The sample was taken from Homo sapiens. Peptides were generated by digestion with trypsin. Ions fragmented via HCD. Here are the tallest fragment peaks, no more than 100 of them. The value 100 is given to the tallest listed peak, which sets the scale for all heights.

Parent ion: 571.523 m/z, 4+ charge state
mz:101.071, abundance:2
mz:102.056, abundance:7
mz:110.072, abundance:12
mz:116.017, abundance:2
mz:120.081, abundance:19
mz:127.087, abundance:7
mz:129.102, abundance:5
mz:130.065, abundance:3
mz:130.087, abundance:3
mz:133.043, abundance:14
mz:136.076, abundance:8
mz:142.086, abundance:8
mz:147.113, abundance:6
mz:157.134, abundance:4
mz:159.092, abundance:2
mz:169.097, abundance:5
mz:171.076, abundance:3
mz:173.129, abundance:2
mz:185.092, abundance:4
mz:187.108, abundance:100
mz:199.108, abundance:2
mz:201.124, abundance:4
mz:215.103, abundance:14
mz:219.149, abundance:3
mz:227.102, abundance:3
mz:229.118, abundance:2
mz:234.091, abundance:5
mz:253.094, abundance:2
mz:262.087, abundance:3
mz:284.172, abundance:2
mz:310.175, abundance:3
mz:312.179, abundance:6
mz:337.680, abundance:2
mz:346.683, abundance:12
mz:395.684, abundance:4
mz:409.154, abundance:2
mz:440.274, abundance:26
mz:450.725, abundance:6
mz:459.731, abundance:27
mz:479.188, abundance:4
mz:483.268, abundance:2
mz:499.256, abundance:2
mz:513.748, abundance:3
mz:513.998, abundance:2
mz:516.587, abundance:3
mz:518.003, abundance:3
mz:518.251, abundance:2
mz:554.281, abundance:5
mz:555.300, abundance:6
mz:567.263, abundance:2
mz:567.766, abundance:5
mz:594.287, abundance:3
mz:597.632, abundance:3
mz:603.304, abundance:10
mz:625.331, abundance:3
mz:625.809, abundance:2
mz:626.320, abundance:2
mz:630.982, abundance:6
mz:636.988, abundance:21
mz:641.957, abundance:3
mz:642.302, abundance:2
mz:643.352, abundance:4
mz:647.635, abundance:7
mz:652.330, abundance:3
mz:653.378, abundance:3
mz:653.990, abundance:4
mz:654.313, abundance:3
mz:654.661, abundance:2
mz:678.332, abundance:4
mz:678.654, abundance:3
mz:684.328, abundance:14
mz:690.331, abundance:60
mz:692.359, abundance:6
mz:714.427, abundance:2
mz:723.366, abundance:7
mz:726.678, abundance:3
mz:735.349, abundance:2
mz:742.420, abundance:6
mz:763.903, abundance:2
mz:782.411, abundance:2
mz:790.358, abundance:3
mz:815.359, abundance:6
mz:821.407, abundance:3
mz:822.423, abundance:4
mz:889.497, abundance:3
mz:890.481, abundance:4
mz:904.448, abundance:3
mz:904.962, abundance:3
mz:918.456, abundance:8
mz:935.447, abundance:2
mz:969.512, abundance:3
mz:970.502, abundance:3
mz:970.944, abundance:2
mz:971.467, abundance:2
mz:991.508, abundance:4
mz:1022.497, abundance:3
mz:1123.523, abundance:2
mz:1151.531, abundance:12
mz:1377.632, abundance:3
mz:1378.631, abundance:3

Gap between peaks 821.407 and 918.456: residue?
The gap is 97.049, which matches proline (P), residue mass 97.053.

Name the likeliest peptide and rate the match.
{"DVC[+57.0215]TFLRWASEPEHDHRK": 0.99}

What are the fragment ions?
- y1+, 147.113
- y3+, 440.274
- y4+, 555.300
- y5+, 692.359
- y5++, 346.683
- y6+, 821.407
- y7+, 918.456
- y7++, 459.731
- y9++, 567.766
- y12+++, 516.587
- y13+++, 554.281
- y14++, 904.448
- y14+++, 603.304
- y15+++, 636.988
- y16+++, 690.331
- y16++++, 518.003
- b2+, 215.103
- y1-H2O+, 129.102
- y1-NH3+, 130.087
- y5-H2O++, 337.680
- y7-H2O++, 450.725
- y10-H2O++, 594.287
- a2+, 187.108
- prec-NH3++++, 567.263
- internal EP-CO, 199.108
- internal EP, 227.102
- internal C[+57.0215]T-CO, 234.091
- internal HD, 253.094
- internal C[+57.0215]T, 262.087
- internal C[+57.0215]TF, 409.154
- internal PEHD, 479.188
- imm E, 102.056
- imm H, 110.072
- imm F, 120.081
- imm C(cam), 133.043
- imm W, 159.092
- y16++++ isotope, 518.251